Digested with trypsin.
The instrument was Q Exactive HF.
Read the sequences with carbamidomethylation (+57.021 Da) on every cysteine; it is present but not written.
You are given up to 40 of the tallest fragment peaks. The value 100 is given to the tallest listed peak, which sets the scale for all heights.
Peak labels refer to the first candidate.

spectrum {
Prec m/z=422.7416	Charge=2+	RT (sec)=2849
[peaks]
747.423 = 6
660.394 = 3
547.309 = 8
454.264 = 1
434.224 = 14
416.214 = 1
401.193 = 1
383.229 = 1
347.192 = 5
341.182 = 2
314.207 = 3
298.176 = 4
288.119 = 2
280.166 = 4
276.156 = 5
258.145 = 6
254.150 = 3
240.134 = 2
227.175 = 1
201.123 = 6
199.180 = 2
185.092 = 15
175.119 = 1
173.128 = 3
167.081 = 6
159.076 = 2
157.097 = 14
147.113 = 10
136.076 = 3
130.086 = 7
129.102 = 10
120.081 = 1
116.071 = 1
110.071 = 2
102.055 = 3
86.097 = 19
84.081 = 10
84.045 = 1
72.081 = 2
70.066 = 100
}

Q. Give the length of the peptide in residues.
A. 8 amino acid residues.

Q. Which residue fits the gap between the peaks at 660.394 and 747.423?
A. With a residue mass of 87.032, serine (S) matches the gap of 87.029.

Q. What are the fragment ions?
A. y1 = 147.11, y2 = 276.16, y3 = 347.19, y4 = 434.22, y5 = 547.31, y6 = 660.39, y7 = 747.42, b2 = 185.09, b3 = 298.18, y1-H2O = 129.10, y1-NH3 = 130.09, y2-H2O = 258.15, y4-H2O = 416.21, b2-H2O = 167.08, b3-H2O = 280.17, a2 = 157.10, internal SA = 159.08, internal SI-CO = 173.13, internal II-CO = 199.18, internal SI = 201.12, internal II = 227.18, internal SAE = 288.12, internal SII = 314.21, imm. P = 70.07, imm. E-H2O = 84.05, imm. K-NH3 = 84.08, imm. L/I = 86.10, imm. E = 102.06

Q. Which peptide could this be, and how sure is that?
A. PSIISAEK - 0.99

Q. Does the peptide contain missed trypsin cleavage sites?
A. None were missed.

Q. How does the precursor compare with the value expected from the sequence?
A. The m/z should be 422.7424 in theory, so the error is -1.8 ppm.